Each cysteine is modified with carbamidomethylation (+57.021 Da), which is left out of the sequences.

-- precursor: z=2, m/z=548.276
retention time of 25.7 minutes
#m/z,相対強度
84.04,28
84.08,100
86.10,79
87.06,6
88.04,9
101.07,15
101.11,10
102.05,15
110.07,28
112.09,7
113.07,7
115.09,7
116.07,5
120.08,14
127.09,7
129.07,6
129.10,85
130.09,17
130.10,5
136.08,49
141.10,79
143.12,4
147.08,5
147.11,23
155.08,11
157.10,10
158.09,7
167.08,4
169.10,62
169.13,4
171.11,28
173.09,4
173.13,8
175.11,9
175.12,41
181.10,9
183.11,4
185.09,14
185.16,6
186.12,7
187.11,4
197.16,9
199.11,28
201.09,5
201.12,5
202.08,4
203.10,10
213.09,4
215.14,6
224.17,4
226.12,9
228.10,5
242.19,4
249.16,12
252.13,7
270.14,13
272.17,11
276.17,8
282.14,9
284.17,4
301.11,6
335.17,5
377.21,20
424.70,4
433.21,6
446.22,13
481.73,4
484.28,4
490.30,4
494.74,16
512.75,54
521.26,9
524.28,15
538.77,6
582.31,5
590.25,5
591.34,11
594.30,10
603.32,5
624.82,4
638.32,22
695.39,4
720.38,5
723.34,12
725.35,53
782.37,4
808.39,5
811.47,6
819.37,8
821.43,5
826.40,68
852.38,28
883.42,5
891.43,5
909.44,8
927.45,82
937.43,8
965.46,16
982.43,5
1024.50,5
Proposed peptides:
#1 APTTSNFTTR, secure
PTMs: none; Formula: C46H74N14O17; Intensity explained: 37%; Cleavages seen: 9 of 9; Measured neutral mass: 1094.537 Da; Order not fixed by the main ion series: none
Identified fragments:
175.12  y1
276.17  y2
377.21  y3
524.28  y4
638.32  y5
725.35  y6
826.40  y7
927.45  y8
1024.50  y9
512.75  y9 2+
169.10  b2
270.14  b3
158.09  y1-NH3
808.39  y7-H2O
909.44  y8-H2O
252.13  b3-H2O
141.10  a2
87.06  immonium N
112.09  immonium R-NH3
120.08  immonium F

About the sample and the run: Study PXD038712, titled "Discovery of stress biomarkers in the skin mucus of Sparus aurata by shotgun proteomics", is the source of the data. Species sampled: Sparus aurata. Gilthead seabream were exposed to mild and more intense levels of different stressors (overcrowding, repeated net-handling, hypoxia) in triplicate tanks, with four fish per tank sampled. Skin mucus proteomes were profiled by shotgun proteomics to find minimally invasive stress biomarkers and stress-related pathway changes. Sample conditions: material: skin mucus; treatment: hypoxia. Digestion: trypsin. Tandem mass spectra were obtained on Q Exactive.